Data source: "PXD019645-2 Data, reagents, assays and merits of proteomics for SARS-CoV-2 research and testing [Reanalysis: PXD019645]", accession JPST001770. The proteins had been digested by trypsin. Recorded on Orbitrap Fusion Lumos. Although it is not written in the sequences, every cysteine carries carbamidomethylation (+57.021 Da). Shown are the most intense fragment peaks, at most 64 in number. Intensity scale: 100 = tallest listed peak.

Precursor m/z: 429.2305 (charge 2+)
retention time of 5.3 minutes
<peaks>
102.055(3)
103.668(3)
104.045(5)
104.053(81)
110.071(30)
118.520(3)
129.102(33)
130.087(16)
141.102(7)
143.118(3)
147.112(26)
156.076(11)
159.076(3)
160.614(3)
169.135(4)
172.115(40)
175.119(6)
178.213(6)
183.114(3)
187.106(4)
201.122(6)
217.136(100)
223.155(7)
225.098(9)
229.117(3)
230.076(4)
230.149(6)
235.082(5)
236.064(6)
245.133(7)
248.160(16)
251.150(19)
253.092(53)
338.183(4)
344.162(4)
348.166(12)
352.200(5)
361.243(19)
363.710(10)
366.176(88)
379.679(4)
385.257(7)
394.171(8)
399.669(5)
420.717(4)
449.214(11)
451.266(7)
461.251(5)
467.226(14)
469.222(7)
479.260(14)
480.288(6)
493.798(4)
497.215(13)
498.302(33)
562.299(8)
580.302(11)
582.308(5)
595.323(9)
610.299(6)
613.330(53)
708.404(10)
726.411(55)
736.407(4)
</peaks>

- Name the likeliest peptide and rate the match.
  MLDHLTK (confident)

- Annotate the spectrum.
  104.053: imm. M
110.071: imm. H
129.102: y_1-H2O+
130.087: y_1-NH3+
147.112: y_1+
201.122: internal LD-CO
217.136: a_2+
223.155: internal HL-CO
225.098: internal DH-CO
229.117: internal LD
230.149: y_2-H2O+
245.133: b_2+
248.160: y_2+
251.150: internal HL
253.092: internal DH
361.243: y_3+
363.710: y_6++
366.176: internal LDH
420.717: precursor-NH3++
467.226: internal DHLT
469.222: a_4+
479.260: internal LDHL
480.288: y_4-H2O+
497.215: b_4+
498.302: y_4+
582.308: a_5+
595.323: y_5-H2O+
610.299: b_5+
613.330: y_5+
708.404: y_6-H2O+
726.411: y_6+

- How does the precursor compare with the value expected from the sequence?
  Error in ppm: -1.4 (calculated m/z 429.2311).